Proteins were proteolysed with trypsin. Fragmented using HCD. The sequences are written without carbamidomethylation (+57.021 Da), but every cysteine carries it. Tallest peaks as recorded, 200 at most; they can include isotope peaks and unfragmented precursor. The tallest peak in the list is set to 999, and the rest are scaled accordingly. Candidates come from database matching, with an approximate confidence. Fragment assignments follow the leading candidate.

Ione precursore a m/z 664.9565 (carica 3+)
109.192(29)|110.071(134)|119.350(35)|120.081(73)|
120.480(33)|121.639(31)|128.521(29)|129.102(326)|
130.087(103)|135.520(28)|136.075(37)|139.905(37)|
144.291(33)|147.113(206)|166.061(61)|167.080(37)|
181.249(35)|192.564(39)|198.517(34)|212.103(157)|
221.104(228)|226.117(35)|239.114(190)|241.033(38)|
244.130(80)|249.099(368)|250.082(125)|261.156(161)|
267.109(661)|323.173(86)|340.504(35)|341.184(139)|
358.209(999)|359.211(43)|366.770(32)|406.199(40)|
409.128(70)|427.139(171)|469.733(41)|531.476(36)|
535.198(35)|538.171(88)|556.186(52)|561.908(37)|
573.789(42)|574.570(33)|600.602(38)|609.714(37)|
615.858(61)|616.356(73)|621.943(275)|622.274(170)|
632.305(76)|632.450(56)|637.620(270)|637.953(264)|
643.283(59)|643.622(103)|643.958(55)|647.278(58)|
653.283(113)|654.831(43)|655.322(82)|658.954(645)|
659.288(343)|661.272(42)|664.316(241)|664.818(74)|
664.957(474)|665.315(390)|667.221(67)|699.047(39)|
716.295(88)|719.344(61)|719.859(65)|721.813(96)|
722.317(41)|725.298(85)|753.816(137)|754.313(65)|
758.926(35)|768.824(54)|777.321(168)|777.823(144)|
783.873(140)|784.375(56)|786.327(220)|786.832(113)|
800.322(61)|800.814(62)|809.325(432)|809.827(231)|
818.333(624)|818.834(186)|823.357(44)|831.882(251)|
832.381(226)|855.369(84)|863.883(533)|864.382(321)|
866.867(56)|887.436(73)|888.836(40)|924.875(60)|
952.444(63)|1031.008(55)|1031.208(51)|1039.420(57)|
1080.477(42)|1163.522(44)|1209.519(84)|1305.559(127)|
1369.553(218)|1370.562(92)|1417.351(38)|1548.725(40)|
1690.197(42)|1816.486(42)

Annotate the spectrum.
147.113 -> y1, 261.156 -> y2, 358.209 -> y3, 654.831 -> y11++, 719.344 -> y12++, 783.873 -> y13++, 863.883 -> y14++, 621.943 -> y15+++, 267.109 -> b2, 427.139 -> b3, 556.186 -> b4, 661.272 -> b10++, 725.298 -> b11++, 818.333 -> b13++, 866.867 -> b14++, 129.102 -> y1-H2O, 130.087 -> y1-NH3, 244.130 -> y2-NH3, 341.184 -> y3-NH3, 1548.725 -> y13-H2O, 831.882 -> y14-CH4SO++, 855.369 -> y14-NH3++, 249.099 -> b2-H2O, 409.128 -> b3-H2O, 538.171 -> b4-H2O, 667.221 -> b5-H2O, 716.295 -> b11-H2O++, 809.325 -> b13-H2O++, 239.114 -> a2, 643.622 -> precursor-CH4SO+++, 658.954 -> precursor-H2O+++, 664.957 -> precursor+++, 212.103 -> internal PN, 110.071 -> H immonium, 136.075 -> Y immonium, 359.211 -> y3 iso1, 622.274 -> y15+++ iso1, 643.958 -> precursor-CH4SO+++ iso1, 659.288 -> precursor-H2O+++ iso1, 784.375 -> y13++ iso1, 809.827 -> b13-H2O++ iso1, 818.834 -> b13++ iso1, 832.381 -> y14-CH4SO++ iso1, 864.382 -> y14++ iso1

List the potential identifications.
- EHCEEYGRM[+15.9949]LQADPNK (confidence 99%)